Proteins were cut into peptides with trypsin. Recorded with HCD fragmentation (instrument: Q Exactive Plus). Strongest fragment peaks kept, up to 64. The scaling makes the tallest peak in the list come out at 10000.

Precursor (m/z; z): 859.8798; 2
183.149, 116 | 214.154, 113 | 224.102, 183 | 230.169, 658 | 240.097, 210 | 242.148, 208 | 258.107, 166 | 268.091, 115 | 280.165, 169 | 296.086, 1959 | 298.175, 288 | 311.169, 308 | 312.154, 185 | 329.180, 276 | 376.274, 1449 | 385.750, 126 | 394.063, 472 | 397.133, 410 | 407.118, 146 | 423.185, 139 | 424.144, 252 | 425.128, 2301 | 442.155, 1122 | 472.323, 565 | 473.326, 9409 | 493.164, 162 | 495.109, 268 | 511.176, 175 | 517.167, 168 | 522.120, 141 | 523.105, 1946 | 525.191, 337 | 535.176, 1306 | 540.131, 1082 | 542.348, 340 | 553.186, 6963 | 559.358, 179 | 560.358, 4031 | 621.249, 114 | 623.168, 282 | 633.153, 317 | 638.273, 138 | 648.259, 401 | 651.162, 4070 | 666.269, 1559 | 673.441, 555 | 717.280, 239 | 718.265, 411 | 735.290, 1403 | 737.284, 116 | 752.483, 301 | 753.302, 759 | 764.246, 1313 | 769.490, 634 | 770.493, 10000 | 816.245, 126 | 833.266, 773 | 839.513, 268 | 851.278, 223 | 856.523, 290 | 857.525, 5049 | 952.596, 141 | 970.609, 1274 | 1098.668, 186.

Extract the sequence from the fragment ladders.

Taking the precursor at m/z 859.8798 with its charge of 2+, we get a neutral mass of 1717.745 Da.

y ladder, read from the C-terminal end, beginning with water plus a proton (19.018):
y1 376.274: +357.256 = K(+229.16)
y2 473.326: +97.052 = P
y3 560.358: +87.032 = S
y4 673.441: +113.083 = L/I
y5 770.493: +97.052 = P
y6 857.525: +87.032 = S
y7 970.609: +113.084 = L/I
y8 1098.668: +128.059 = Q
Remainder from the last y ion to MH+: 620.08 = unidentified residues

That gives [620.08]QLSPLSPK(tmt); these steps do not settle the rest. L stands for leucine or isoleucine, which have the same mass.

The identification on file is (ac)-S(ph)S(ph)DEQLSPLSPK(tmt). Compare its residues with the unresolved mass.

(ac)-S(ph)S(ph)DE accounts for the 620.08 gap (calc. 620.077).
Total: 1717.742 Da calculated, 1717.745 Da from the precursor.

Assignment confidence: 99%
Explained peaks:
214.154,QL-CO internal
230.169,intact tag
240.097,EQ-H2O internal
242.148,QL internal
258.107,EQ internal
280.165,LSP-H2O internal
298.175,LSP internal
311.169,QLS-H2O internal
329.180,QLS internal
376.274,y1+
394.063,b3-H3PO4+
473.326,y2+
523.105,b4-H3PO4+
540.131,S(ph)DEQ internal
542.348,y3-H2O+
560.358,y3+
651.162,b5-H3PO4+
673.441,y4+
752.483,y5-H2O+
764.246,b6-H3PO4+
770.493,y5+
839.513,y6-H2O+
851.278,b7-H3PO4+
857.525,y6+
952.596,y7-H2O+
970.609,y7+
1098.668,y8+